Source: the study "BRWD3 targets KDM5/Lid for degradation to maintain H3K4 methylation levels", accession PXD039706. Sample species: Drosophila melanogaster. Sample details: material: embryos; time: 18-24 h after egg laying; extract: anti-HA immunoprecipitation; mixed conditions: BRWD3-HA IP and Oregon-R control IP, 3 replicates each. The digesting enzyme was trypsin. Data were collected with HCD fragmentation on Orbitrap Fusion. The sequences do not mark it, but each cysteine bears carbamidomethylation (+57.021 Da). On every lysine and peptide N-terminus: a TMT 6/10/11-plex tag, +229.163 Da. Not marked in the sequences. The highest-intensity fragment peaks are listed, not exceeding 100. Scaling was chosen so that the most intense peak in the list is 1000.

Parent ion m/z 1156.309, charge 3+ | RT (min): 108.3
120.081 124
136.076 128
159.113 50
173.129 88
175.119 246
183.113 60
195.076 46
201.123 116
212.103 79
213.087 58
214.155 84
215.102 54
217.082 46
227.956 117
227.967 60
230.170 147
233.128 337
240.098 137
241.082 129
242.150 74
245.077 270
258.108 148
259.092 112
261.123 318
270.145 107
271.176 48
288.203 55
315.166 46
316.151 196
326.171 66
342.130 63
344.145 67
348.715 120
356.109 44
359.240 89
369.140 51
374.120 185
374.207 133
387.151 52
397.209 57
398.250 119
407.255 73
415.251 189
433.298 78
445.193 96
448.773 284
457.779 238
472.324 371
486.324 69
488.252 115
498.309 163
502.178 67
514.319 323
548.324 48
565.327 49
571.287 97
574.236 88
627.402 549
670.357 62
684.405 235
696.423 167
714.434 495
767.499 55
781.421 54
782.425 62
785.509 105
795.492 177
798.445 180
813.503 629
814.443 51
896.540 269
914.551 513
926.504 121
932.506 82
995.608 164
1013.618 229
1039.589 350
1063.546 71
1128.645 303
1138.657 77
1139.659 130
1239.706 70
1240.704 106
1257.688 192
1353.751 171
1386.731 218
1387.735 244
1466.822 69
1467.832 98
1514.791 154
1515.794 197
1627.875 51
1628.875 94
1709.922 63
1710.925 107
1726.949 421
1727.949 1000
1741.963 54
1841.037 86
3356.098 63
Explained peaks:
- y1+, 175.119
- y2+, 288.203
- y3+, 359.240
- y4+, 472.324
- y6+, 684.405
- y7+, 798.445
- y8+, 926.504
- y9+, 1039.589
- y10+, 1138.657
- y11+, 1239.706
- y12+, 1353.751
- y13+, 1466.822
- y15+, 1726.949
- b2+, 415.251
- b3+, 514.319
- b4+, 627.402
- b5+, 714.434
- b6+, 813.503
- b7+, 914.551
- b8+, 1013.618
- b9+, 1128.645
- b10+, 1257.688
- b11+, 1386.731
- b12+, 1514.791
- b13+, 1627.875
- y2-NH3+, 271.176
- y7-NH3+, 781.421
- y15-NH3+, 1709.922
- b5-H2O+, 696.423
- b6-H2O+, 795.492
- b7-H2O+, 896.540
- b8-H2O+, 995.608
- a3+, 486.324
- a6+, 785.509
- LS-CO internal, 173.129
- LS-H2O internal, 183.113
- LS internal, 201.123
- NP internal, 212.103
- PD internal, 213.087
- QI-CO internal, 214.155
- VD internal, 215.102
- DE-CO internal, 217.082
- PY-CO internal, 233.128
- EQ-H2O internal, 240.098
- EE-H2O internal, 241.082
- QI internal, 242.150
- DE internal, 245.077
- EQ internal, 258.108
- EE internal, 259.092
- PY internal, 261.123
- NTV internal, 315.166
- TVD internal, 316.151
- PDL internal, 326.171
- VDE internal, 344.145
- DEE-H2O internal, 356.109
- EEQ-H2O internal, 369.140
- DEE internal, 374.120
- IPY internal, 374.207
- EEQ internal, 387.151
- PDLA internal, 397.209
- TVDE internal, 445.193
- PYIN internal, 488.252
- DEEQ internal, 502.178
- immonium Y, 136.076
- intact tag, 230.170
- y11+ isotope, 1240.704
- b11+ isotope, 1387.735
- y13+ isotope, 1467.832
- b12+ isotope, 1515.794
- b13+ isotope, 1628.875
- y15-NH3+ isotope, 1710.925
Matches:
1. GQVLSVTVDEEQIIPYINTVLQNPDLALR - 99%
Mods: only the fixed ones
Theoretical neutral mass: 3465.8922 Da
Protein: Clathrin heavy chain (Chc, P29742)
Protein positions: 322-350
Precursor neutral mass: 3465.905 Da
Stretches of unproven order: G1-Q2, P15-Y16, P24-D25